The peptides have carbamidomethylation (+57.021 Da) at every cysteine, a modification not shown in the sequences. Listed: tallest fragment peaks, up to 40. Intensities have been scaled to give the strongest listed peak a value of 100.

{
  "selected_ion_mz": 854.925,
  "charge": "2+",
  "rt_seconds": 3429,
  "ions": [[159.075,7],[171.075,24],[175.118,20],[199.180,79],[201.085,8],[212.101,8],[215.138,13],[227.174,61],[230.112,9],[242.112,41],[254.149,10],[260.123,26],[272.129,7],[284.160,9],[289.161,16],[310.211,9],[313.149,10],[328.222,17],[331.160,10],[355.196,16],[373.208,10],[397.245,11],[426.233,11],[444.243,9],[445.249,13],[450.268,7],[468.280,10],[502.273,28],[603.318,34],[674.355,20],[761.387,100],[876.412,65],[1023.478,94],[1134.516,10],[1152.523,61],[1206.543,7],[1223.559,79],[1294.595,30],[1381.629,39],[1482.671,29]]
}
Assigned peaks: 175.118 (y1+), 289.161 (y2+), 445.249 (y4+), 502.273 (y5+), 603.318 (y6+), 674.355 (y7+), 761.387 (y8+), 876.412 (y9+), 1023.478 (y10+), 1152.523 (y11+), 1223.559 (y12+), 1294.595 (y13+), 1381.629 (y14+), 1482.671 (y15+), 227.174 (b2+), 328.222 (b3+), 1134.516 (y11-H2O+), 1206.543 (y12-NH3+), 310.211 (b3-H2O+), 397.245 (b4-H2O+), 468.280 (b5-H2O+), 199.180 (a2+), 159.075 (int. SA), 201.085 (int. AE), 212.101 (int. SAA-H2O), 215.138 (int. LT), 230.112 (int. SAA), 242.112 (int. TSA-H2O), 260.123 (int. TSA), 331.160 (int. TSAA), 373.208 (int. LTSA)
Assignment: LLTSAAEFDSATGGVNR (prob. 99%)
Elemental formula: C72H117N21O27
Calculated monoisotopic mass: 1707.8428 Da
Matched intensity: 90%
Backbone bonds with an ion: 14 of 16
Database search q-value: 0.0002
From protein: Putative Proteasome, beta subunit (NITMOv2_0803, A0A0K2G8F0)
Observed mass: 1707.835 Da

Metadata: Species: Nitrospira moscoviensis. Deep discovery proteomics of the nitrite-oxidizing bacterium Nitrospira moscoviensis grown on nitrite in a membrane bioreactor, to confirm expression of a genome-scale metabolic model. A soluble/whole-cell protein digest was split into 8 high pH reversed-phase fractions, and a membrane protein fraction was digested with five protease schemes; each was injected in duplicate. Experimental condition: run type: fraction series; strain: M-1; genome: NZ_CP011801.1; material: cells; medium: NOB mineral salts medium with nitrite; setting: membrane bioreactor, steady state; extract: soluble protein fraction, high pH reversed-phase fractionated; fraction: high pH fraction 5. The protease used was trypsin. Data acquired on Q Exactive.